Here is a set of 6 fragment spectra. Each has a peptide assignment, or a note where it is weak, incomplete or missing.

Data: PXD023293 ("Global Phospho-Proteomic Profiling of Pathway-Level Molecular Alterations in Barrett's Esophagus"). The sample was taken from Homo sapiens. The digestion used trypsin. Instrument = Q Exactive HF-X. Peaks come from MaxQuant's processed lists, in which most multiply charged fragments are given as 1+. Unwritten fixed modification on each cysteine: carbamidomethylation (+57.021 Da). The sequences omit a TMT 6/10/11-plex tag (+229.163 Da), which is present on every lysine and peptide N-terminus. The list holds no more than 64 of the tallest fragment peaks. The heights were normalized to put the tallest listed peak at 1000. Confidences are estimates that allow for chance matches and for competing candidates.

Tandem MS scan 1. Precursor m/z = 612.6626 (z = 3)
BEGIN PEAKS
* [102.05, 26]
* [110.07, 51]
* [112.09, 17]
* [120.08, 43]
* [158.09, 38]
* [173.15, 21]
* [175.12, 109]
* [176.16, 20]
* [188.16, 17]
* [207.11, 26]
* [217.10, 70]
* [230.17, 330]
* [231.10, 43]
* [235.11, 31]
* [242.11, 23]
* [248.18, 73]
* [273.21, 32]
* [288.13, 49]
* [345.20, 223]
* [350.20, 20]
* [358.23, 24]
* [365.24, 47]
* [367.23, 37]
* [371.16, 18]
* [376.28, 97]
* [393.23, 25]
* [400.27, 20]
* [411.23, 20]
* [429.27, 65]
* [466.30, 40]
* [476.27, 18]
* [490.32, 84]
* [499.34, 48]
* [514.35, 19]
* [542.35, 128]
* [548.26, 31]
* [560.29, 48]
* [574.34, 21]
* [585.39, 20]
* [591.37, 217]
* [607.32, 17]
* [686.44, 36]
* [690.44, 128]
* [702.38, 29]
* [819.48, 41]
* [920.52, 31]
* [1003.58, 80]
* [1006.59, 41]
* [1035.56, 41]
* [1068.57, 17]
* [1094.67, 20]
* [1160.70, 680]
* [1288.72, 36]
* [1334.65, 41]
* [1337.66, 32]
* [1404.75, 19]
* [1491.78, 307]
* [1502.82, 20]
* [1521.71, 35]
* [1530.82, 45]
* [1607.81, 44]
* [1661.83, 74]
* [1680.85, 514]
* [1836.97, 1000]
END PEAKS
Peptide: N[+0.9840]SGALEKENQMR
How sure: confident, 98%
Cleavages seen: 6 of 11
Source protein: Heme oxygenase 2 (HMOX2, P30519)
Annotated peaks:
E immonium	102.05
R-NH3 immonium	112.09
y1-NH3	158.09
y1	175.12
intact tag	230.17
b1	345.20
y4	548.26
b4	560.29
b8	1288.72
y10	1404.75
y11	1491.78
a10	1502.82
b10	1530.82

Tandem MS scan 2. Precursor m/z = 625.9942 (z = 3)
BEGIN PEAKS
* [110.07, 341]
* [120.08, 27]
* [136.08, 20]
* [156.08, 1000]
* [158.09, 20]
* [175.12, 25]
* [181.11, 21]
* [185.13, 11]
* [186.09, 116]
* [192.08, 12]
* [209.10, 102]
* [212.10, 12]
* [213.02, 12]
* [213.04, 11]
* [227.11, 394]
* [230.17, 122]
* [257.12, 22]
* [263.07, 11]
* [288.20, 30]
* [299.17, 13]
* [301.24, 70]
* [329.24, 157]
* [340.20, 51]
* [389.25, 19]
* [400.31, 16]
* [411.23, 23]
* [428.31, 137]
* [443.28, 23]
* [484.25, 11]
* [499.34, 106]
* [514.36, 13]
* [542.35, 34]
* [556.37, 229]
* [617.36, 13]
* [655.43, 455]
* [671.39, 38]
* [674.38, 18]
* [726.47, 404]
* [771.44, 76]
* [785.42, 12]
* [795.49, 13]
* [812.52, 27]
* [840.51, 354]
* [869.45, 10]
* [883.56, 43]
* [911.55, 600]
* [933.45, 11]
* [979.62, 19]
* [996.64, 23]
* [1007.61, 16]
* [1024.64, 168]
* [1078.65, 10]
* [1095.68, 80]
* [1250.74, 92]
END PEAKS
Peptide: VNVEM[+15.9949]DATPGIDLTR
How sure: probable, 90%
Cleavages seen: 10 of 14
Source protein: Keratin, type I cytoskeletal 13 (KRT13, P13646)
Annotated peaks:
y1-NH3	158.09
y1	175.12
intact tag	230.17
a1	301.24
b1	329.24
y3	389.25
b2	443.28
a3	514.36
b3	542.35
y5	617.36
b4	671.39
y6	674.38
y7	771.44
b6-CH4SO	869.45
b6	933.45

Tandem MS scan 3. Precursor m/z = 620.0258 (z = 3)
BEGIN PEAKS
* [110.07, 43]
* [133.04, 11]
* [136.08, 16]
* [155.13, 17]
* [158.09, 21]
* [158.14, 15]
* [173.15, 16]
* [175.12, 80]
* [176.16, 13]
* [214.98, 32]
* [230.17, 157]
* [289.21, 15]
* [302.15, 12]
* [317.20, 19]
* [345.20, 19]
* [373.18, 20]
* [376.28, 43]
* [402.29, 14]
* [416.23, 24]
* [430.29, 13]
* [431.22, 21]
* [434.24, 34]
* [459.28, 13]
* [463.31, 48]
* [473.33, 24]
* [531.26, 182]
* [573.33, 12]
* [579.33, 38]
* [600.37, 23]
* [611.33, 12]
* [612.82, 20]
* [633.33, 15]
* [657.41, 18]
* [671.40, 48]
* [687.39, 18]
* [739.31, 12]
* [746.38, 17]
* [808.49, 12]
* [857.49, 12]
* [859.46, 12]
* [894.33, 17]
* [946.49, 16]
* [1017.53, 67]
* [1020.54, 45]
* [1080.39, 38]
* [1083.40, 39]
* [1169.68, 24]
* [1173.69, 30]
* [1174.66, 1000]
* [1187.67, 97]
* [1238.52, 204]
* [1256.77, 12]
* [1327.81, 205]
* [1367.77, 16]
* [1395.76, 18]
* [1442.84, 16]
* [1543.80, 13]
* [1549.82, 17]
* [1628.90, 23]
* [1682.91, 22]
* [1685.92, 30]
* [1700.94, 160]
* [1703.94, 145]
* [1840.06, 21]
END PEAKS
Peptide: GEN[+0.9840]ALKDAHSK
How sure: confident, 99%
Cleavages seen: 7 of 10
Source protein: Keratin, type II cytoskeletal 4 (KRT4, P19013)
Annotated peaks:
H immonium	110.07
intact tag	230.17
y1	376.28
b2	416.23
y2	463.31
b3	531.26
y3	600.37
int N[+0.9840]ALK	657.41
y4	671.40
b7	1187.67
y7	1256.77
y8	1327.81
a9	1367.77
b9	1395.76
y9	1442.84

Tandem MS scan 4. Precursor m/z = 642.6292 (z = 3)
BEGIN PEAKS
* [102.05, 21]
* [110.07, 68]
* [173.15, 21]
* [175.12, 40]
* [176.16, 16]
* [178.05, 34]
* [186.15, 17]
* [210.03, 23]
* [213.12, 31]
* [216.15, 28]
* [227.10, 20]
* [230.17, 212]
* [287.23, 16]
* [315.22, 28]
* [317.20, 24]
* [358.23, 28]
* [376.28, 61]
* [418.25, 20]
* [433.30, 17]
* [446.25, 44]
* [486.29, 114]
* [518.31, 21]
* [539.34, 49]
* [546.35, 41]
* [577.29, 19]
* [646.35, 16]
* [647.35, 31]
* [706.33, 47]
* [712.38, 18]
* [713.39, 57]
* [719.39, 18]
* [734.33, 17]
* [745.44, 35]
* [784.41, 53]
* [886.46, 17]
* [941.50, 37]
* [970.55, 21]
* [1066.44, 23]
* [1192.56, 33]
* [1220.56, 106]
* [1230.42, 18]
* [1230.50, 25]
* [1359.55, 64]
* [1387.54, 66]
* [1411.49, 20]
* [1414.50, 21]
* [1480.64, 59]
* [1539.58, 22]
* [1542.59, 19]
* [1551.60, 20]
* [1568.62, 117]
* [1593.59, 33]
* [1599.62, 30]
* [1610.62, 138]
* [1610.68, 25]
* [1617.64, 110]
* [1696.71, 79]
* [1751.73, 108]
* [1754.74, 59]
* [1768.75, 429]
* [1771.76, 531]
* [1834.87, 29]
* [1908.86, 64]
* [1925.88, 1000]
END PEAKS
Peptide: SEMECQNQEYK and a sodium ion in place of a proton (+21.982 Da), position not fixed by the fragments
How sure: possible, 40%
Not ruled out: none of these (possible, 60%)
Annotated peaks:
E immonium	102.05
intact tag	230.17
b1	317.20
y1	376.28
a2	418.25
b2	446.25
y2	539.34
b3	577.29
b4	706.33
y7	1220.56
a9	1359.55
b9	1387.54
y9	1480.64
prec	1925.88

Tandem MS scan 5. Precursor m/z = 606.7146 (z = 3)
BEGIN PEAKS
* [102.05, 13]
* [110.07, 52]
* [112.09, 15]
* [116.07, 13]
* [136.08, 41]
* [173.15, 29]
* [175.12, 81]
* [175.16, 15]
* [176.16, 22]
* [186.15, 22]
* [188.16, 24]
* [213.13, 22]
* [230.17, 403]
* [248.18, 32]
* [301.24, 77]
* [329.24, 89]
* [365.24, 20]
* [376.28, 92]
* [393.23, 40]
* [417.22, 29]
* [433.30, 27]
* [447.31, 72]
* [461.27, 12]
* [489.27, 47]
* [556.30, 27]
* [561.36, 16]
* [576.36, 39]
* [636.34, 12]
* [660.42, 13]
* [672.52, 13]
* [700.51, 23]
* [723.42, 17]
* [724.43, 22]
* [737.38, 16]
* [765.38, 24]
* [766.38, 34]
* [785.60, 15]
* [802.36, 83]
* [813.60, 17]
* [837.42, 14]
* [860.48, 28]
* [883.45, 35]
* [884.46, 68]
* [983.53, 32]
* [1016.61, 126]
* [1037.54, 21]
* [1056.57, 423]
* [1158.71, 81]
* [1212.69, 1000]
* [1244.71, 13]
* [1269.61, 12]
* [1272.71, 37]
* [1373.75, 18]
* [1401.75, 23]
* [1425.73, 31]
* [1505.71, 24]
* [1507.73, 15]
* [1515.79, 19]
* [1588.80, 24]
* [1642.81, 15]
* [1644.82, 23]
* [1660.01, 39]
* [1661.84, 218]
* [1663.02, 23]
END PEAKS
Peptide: KLITEDVQGK
How sure: probable, 85%
Not ruled out: none of these (unlikely, 15%)
Cleavages seen: 6 of 9
Source protein: Small ribosomal subunit protein eS1 (RPS3A, P61247)
Annotated peaks:
E immonium	102.05
intact tag	230.17
y1	376.28
y2	433.30
y3	561.36
y4	660.42
a2	672.52
b2	700.51
a3	785.60
b3	813.60
b6	1158.71

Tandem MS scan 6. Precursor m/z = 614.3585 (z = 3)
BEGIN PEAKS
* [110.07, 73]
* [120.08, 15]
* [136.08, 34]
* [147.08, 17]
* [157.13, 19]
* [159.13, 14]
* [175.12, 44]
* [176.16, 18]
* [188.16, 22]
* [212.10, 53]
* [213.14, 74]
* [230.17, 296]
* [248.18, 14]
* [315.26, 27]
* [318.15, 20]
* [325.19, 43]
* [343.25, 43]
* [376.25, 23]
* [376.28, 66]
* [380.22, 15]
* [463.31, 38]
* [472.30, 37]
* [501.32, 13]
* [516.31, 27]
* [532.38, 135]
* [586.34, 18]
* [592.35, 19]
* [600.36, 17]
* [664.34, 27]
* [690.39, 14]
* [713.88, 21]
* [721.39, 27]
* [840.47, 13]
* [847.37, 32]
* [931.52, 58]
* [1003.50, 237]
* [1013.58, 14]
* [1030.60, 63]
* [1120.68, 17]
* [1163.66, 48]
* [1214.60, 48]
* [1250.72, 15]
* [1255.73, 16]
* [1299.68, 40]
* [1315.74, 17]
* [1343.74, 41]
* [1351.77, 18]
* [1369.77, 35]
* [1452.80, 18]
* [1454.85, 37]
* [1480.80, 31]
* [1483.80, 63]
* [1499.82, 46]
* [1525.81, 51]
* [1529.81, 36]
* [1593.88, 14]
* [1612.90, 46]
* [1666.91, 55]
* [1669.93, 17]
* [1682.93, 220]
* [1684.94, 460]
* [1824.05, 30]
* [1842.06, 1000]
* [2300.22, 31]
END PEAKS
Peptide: LEQYKEESK
How sure: probable, 90%
Cleavages seen: 7 of 8
Source protein: Heterogeneous nuclear ribonucleoprotein U (HNRNPU, Q00839)
Annotated peaks:
Y immonium	136.08
intact tag	230.17
a1	315.26
b1	343.25
y1	376.28
y2	463.31
b2	472.30
y3	592.35
b3	600.36
y4	721.39
b5	1120.68
y7-H2O	1351.77
y7	1369.77
y8-H2O	1480.80